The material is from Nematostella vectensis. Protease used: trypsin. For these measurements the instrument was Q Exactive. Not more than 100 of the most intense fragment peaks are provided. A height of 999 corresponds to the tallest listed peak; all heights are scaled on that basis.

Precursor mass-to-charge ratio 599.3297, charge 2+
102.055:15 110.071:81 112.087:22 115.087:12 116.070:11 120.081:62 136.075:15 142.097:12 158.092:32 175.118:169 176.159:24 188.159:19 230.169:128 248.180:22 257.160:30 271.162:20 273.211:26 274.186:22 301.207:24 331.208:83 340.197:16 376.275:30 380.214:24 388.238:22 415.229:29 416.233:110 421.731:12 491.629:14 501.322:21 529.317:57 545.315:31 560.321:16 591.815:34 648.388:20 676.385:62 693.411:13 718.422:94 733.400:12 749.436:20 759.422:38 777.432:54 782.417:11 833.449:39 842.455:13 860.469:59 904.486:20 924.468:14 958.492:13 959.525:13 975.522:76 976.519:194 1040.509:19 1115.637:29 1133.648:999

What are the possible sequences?
(tmt)-ADLFTM(ox)VR - 99%

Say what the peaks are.
112.087 (imm. R-NH3) | 120.081 (imm. F) | 158.092 (y1-NH3) | 175.118 (y1) | 230.169 (cleaved tag) | 257.160 (y2-NH3) | 273.211 (a1) | 274.186 (y2) | 301.207 (b1) | 388.238 (a2) | 416.233 (b2) | 501.322 (a3) | 529.317 (b3) | 648.388 (a4) | 676.385 (b4) | 718.422 (y6-CH4SO) | 749.436 (a5) | 759.422 (b5-H2O) | 777.432 (b5) | 782.417 (y6) | 833.449 (y7-CH4SO) | 860.469 (b6-CH4SO) | 924.468 (b6)

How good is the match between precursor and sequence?
By calculation the m/z is 599.3286, which means an error of +1.8 ppm.